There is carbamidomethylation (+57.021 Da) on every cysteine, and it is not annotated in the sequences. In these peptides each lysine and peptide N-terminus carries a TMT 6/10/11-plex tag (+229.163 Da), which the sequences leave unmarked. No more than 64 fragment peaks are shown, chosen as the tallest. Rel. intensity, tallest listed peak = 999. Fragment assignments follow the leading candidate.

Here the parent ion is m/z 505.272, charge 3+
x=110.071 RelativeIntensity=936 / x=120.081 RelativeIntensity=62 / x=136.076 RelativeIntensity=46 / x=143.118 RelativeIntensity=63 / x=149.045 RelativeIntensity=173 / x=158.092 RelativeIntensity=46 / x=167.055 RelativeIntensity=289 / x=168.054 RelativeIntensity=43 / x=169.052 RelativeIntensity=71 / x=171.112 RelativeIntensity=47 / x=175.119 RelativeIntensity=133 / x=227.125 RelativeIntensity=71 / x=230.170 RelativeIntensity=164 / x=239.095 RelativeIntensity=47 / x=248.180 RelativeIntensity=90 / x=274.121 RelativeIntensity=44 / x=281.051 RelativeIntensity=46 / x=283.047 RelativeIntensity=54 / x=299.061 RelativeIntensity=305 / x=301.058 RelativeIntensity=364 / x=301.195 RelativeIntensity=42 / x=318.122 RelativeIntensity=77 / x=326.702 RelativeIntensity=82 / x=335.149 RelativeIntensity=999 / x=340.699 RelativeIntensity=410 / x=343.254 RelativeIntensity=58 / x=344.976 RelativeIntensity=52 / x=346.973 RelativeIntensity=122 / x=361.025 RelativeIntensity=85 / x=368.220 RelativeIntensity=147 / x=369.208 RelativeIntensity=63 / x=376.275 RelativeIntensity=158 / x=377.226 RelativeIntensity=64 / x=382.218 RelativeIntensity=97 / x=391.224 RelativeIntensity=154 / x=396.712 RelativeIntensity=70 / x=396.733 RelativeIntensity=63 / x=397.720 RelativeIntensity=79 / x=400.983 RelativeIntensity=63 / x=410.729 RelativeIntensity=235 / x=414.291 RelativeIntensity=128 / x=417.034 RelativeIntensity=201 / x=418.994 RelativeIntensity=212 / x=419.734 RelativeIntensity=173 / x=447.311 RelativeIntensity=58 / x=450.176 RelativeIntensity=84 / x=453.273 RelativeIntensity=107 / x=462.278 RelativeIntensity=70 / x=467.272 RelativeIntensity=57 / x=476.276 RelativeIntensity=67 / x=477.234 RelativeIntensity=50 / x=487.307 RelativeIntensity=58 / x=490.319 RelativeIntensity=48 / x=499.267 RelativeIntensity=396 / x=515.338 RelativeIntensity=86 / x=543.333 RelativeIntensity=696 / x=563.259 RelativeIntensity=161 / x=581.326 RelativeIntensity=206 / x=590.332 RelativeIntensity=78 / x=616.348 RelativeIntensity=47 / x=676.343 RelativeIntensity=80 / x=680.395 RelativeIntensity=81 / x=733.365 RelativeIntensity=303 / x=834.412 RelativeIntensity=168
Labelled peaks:
175.119  y1
335.149  y2
450.176  y3
563.259  y4
676.343  y5
733.365  y6
834.412  y7
343.254  b1
414.291  b2
543.333  b3
680.395  b4
340.699  b4++
391.224  b5++
419.734  b6++
476.276  b7++
590.332  b9++
158.092  y1-NH3
318.122  y2-NH3
477.234  y8-H2O++
382.218  b5-H2O++
410.729  b6-H2O++
467.272  b7-H2O++
581.326  b9-H2O++
515.338  a3
499.267  precursor-H2O+++
143.118  internal GL-CO
171.112  internal GL
110.071  imm. H
230.170  whole tag
Candidate: LAEHTGLLDCR, probability 99%
Intensity explained: 63%
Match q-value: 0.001
Protein: Probable cytosol aminopeptidase (pepA, A0ABX6NJZ2)
Position in protein: 56-66
Taxon: Oceanidesulfovibrio marinus
Measured neutral mass: 1512.794 Da
Termini: one end was not made by the enzyme
Order not fixed by the main ion series: none

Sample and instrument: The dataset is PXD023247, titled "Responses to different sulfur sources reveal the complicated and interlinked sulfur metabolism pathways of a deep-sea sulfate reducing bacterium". The sample was sourced from Oceanidesulfovibrio marinus. The sample: run type: fraction series; strain: CS1; material: cells. Proteolysis was carried out with trypsin. Instrument: Q Exactive Plus (fragmentation by HCD).